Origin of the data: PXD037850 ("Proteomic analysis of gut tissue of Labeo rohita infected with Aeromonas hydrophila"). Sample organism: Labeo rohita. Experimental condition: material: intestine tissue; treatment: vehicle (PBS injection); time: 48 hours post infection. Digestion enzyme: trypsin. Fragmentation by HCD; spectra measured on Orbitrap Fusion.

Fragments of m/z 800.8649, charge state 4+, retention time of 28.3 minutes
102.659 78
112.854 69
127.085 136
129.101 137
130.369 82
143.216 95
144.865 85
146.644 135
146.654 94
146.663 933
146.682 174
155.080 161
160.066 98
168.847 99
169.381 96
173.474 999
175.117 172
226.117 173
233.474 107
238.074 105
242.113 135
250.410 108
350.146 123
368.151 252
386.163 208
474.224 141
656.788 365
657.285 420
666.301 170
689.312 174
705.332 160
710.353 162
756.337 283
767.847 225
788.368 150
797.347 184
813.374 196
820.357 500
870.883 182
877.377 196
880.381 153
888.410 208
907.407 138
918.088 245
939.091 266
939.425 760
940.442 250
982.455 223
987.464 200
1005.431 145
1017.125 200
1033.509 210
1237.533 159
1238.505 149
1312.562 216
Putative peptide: GPSGSPGPDGNKGEPGAVGAAGAP[Oxidation]GHQGAAGM[Oxidation]P[Oxidation]GER - weak, 40%
Neutral mass: 3199.430 Da
Labelled peaks: 939.425 is y31+++ isotope, 820.357 is y8, 657.285 is y13++ isotope, 656.788 is y13++, 756.337 is y16++, 939.091 is y31+++, 368.151 is b5-H2O, 982.455 is y22++, 1312.562 is y13, 386.163 is b5, 813.374 is y9-CH4SO, 877.377 is y9, 226.117 is int. PGA, 175.117 is y1, 155.080 is b2, 1237.533 is b14, 1005.431 is y10, 474.224 is y4, 127.085 is a2, 242.113 is b3